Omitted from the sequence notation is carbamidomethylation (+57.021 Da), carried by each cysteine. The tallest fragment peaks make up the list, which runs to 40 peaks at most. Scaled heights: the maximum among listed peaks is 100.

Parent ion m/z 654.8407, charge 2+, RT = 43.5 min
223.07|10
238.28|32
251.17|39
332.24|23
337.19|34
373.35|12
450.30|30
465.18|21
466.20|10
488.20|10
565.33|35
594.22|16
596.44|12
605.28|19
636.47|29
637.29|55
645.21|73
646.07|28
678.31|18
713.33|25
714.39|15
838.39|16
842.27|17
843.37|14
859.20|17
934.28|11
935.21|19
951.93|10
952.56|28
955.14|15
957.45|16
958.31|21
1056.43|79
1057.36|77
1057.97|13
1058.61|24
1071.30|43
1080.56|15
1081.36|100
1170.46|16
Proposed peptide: VQENCIDLVGR[Label:13C(6)] (high, 99%)
PTMs: a heavy SILAC label on R11
Formula: C47[13C]6H91N17O19S
Theoretical neutral mass: 1307.6599 Da
Error: +5.3 ppm
Bonds covered: 9 of 10
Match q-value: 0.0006
Source protein: Splicing factor 3B subunit 1 (Sf3b1, Q99NB9)
Organism: Mus musculus
What each peak is: 238.28 y_2, 337.19 y_3, 450.30 y_4, 565.33 y_5, 596.44 y_10-H2O 2+, 605.28 y_10 2+, 678.31 y_6, 838.39 y_7, 842.27 b_7-NH3, 859.20 b_7, 952.56 y_8, 1071.30 b_9, 1081.36 y_9

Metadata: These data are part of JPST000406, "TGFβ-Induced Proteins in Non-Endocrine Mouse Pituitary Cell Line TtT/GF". Origin (species): Mus musculus. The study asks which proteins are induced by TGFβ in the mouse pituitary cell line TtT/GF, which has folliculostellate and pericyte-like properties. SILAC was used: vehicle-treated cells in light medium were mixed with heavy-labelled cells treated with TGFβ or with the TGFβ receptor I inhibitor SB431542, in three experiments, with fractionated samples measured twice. Conditions of this sample: strain: TtT/GF; material: cultured cells; silac mix: vehicle (light) and SB431542 TGFβ receptor I inhibitor (heavy); fraction: fraction 3. Proteins were digested with trypsin. Spectra were acquired on LTQ Orbitrap. The fragment scans are low resolution (about ±0.5 m/z).